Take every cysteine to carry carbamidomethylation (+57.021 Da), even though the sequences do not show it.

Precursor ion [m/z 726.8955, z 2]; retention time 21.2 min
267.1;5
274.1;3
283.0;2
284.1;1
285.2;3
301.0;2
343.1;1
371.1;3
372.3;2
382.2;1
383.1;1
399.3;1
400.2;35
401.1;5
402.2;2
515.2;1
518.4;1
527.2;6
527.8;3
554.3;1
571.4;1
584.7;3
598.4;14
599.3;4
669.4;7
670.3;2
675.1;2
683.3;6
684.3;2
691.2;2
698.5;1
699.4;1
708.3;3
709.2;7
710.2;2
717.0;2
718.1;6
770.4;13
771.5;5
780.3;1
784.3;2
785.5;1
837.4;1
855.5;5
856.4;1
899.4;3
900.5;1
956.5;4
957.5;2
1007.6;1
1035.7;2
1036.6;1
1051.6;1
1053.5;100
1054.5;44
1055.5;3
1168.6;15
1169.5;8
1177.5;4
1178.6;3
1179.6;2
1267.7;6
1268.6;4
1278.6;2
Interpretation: GKVDPGETAPVGAVR - 0.99
PTMs: none; Chemical formula: C62H105N19O21; Mass error: +2.2 ppm; Bonds covered: 10 of 14; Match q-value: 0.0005; Protein: 8-oxo-(d)GTP phosphatase (mutT1, P9WIY3); Residues: 54-68; Protein's organism: Mycobacterium tuberculosis
Peak assignments: 267.1 is b3-H2O, 274.1 is y2, 285.2 is b3, 400.2 is b4, 401.1 is b4 isotope, 527.2 is y11 2+, 598.4 is y6, 599.3 is y6 isotope, 669.4 is y7, 670.3 is y7 isotope, 683.3 is b7, 684.3 is b7 isotope, 718.1 is precursor-H2O 2+, 770.4 is y8, 771.5 is y8 isotope, 855.5 is b9, 856.4 is b9 isotope, 899.4 is y9, 900.5 is y9 isotope, 956.5 is y10, 957.5 is y10 isotope, 1053.5 is y11, 1054.5 is y11 isotope, 1168.6 is y12, 1169.5 is y12 isotope, 1267.7 is y13, 1268.6 is y13 isotope, 1278.6 is b14

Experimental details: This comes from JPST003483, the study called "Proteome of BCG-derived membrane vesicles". This one is from Mycobacterium tuberculosis variant bovis BCG. The enzyme used for digestion was trypsin. The data come from LTQ Orbitrap Velos Pro. Fragment masses are of low resolution, good to about 0.5 m/z.